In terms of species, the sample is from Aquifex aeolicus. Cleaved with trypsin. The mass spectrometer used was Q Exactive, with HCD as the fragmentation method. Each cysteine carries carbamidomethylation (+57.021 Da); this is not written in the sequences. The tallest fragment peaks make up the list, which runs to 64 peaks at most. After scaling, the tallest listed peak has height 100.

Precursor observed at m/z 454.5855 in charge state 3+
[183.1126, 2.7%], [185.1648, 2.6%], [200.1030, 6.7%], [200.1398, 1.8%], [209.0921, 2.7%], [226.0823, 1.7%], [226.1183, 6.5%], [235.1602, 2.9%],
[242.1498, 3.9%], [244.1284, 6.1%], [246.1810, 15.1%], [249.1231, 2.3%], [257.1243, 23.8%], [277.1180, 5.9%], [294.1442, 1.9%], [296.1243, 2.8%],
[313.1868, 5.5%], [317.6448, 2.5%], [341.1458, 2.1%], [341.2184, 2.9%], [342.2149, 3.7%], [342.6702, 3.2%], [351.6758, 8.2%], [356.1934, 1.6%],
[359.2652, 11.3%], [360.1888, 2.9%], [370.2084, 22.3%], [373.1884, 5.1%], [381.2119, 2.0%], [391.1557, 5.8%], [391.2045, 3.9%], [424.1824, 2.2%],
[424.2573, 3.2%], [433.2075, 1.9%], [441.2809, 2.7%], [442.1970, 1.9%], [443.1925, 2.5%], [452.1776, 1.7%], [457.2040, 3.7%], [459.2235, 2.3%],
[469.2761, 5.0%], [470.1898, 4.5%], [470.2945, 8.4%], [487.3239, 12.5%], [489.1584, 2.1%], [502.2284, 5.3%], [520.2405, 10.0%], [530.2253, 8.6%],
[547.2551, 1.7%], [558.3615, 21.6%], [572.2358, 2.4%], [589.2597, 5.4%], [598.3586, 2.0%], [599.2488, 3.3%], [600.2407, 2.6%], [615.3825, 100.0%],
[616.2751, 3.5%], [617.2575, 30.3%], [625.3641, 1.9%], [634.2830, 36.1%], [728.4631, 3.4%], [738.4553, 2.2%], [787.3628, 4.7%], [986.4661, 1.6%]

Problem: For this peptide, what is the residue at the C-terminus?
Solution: K, lysine.

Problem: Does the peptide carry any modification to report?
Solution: Nope.

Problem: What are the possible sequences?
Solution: DKFENIGAQLVK
Estimated confidence: 99%

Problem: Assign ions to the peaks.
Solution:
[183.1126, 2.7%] n/a, [185.1648, 2.6%] n/a, [200.1030, 6.7%] int(AQ), [200.1398, 1.8%] n/a, [209.0921, 2.7%] n/a, [226.0823, 1.7%] n/a, [226.1183, 6.5%] b2-H2O, [235.1602, 2.9%] n/a,
[242.1498, 3.9%] int(QL), [244.1284, 6.1%] b2, [246.1810, 15.1%] y2, [249.1231, 2.3%] int(FE-CO), [257.1243, 23.8%] int(GAQ), [277.1180, 5.9%] int(FE), [294.1442, 1.9%] n/a, [296.1243, 2.8%] n/a,
[313.1868, 5.5%] int(AQL), [317.6448, 2.5%] b5++, [341.1458, 2.1%] n/a, [341.2184, 2.9%] int(QLV), [342.2149, 3.7%] n/a, [342.6702, 3.2%] n/a, [351.6758, 8.2%] n/a, [356.1934, 1.6%] int(NIGA),
[359.2652, 11.3%] y3, [360.1888, 2.9%] n/a, [370.2084, 22.3%] int(IGAQ), [373.1884, 5.1%] b3-H2O, [381.2119, 2.0%] n/a, [391.1557, 5.8%] n/a, [391.2045, 3.9%] n/a, [424.1824, 2.2%] n/a,
[424.2573, 3.2%] n/a, [433.2075, 1.9%] n/a, [441.2809, 2.7%] n/a, [442.1970, 1.9%] n/a, [443.1925, 2.5%] n/a, [452.1776, 1.7%] n/a, [457.2040, 3.7%] n/a, [459.2235, 2.3%] n/a,
[469.2761, 5.0%] n/a, [470.1898, 4.5%] n/a, [470.2945, 8.4%] y4-NH3, [487.3239, 12.5%] y4, [489.1584, 2.1%] n/a, [502.2284, 5.3%] b4-H2O, [520.2405, 10.0%] b4, [530.2253, 8.6%] n/a,
[547.2551, 1.7%] n/a, [558.3615, 21.6%] y5, [572.2358, 2.4%] n/a, [589.2597, 5.4%] n/a, [598.3586, 2.0%] y6-NH3, [599.2488, 3.3%] n/a, [600.2407, 2.6%] n/a, [615.3825, 100.0%] y6,
[616.2751, 3.5%] b5-H2O, [617.2575, 30.3%] b5-NH3, [625.3641, 1.9%] n/a, [634.2830, 36.1%] b5, [728.4631, 3.4%] y7, [738.4553, 2.2%] n/a, [787.3628, 4.7%] b7-NH3, [986.4661, 1.6%] b9-NH3

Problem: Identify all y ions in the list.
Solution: y2, y3, y4, y5, y6 and y7.

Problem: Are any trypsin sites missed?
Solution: The chain stayed uncut after K2, which makes 1.

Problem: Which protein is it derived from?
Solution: Chaperonin GroEL (groEL, O67943), residues 64 to 75.